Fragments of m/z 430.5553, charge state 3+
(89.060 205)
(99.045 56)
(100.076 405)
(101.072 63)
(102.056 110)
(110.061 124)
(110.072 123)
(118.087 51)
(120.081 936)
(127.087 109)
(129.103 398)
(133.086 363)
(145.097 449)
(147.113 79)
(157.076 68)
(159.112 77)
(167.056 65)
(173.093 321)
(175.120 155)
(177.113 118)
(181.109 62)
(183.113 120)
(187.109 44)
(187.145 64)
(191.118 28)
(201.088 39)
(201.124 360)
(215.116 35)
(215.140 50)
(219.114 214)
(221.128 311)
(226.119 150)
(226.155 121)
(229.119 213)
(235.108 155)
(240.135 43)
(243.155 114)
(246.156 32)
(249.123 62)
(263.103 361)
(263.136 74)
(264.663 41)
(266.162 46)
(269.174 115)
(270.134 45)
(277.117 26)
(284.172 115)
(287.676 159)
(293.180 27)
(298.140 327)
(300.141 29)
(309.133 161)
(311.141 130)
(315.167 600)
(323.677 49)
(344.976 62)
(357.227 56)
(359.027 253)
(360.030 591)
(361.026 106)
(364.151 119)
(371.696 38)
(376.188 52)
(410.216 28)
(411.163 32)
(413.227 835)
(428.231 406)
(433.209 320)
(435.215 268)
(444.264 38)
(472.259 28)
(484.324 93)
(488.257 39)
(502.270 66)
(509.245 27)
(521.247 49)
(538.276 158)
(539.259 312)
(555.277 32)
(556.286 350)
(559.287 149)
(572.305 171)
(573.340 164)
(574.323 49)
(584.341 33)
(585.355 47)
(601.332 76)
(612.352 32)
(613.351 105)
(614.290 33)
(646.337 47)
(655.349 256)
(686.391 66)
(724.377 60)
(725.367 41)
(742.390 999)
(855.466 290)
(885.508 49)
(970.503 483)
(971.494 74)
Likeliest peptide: ATFDLSVQGSHK (confidence 99%)
Formula: C56H88N16O19; Calculated mass: 1288.6412 Da; Mass error: +2.2 ppm; Explained intensity: 42%; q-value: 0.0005; Order taken from the database: A1-T2, G9-S10
Fragment matches: [(742.390, "y7"), (120.081, "immonium F"), (315.167, "internal-SVQ"), (970.503, "y9"), (145.097, "a2"), (428.231, "y4"), (129.103, "y1-H2O"), (556.286, "y5"), (173.093, "b2"), (539.259, "y5-NH3"), (855.466, "y8"), (655.349, "y6"), (538.276, "y5-H2O"), (559.287, "y10^2"), (110.072, "immonium H"), (364.151, "internal-TFD"), (284.172, "y2"), (147.113, "y1"), (101.072, "immonium Q"), (724.377, "y7-H2O"), (376.188, "internal-FDL"), (266.162, "y2-H2O"), (270.134, "y5-NH3^2"), (725.367, "y7-NH3"), (371.696, "y7^2"), (410.216, "y4-H2O")]

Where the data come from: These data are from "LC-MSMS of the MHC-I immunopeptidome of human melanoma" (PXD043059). Sample species: Homo sapiens. Recorded for this sample: extract: MHC class I immunoprecipitated peptides. No digest: the peptides were measured without adding a protease. MS instrument: orbitrap.